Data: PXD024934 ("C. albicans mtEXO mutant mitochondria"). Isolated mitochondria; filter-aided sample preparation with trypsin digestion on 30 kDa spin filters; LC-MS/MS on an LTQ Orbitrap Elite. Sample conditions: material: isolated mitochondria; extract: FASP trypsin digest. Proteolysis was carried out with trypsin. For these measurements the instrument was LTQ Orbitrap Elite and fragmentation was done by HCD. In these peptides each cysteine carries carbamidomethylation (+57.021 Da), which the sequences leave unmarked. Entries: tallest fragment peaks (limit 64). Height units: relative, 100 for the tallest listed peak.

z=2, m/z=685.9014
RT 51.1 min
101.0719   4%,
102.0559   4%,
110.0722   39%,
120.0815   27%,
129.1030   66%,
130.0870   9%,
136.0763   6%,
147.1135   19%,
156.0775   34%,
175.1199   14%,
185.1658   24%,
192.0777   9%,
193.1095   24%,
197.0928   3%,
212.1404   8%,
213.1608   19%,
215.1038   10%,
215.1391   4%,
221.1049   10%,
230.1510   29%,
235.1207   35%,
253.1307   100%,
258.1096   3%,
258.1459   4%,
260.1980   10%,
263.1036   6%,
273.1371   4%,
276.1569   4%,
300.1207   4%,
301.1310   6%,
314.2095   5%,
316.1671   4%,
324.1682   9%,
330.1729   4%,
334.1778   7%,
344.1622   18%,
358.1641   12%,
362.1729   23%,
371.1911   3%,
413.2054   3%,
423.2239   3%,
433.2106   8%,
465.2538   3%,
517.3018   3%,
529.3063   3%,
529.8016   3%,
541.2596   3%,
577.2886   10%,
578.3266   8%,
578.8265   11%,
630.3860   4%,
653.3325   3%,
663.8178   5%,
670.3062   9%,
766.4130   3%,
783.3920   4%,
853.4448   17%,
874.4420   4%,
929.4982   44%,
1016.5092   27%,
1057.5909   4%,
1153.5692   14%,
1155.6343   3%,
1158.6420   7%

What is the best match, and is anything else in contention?
VLTKPSDIQEIK (99%)

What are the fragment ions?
[(147.1135, "y1"), (260.1980, "y2"), (517.3018, "y4"), (630.3860, "y5"), (929.4982, "y8"), (465.2538, "y8^2+"), (1057.5909, "y9"), (529.3063, "y9^2+"), (1158.6420, "y10"), (213.1608, "b2"), (314.2095, "b3"), (129.1030, "y1-18"), (130.0870, "y1-17"), (185.1658, "a2"), (101.0719, "immonium Q"), (102.0559, "immonium E")]

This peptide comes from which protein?
Large ribosomal subunit protein mL53 (CAALFM_CR05150WA, A0A1D8PSW9), residues 40 to 51.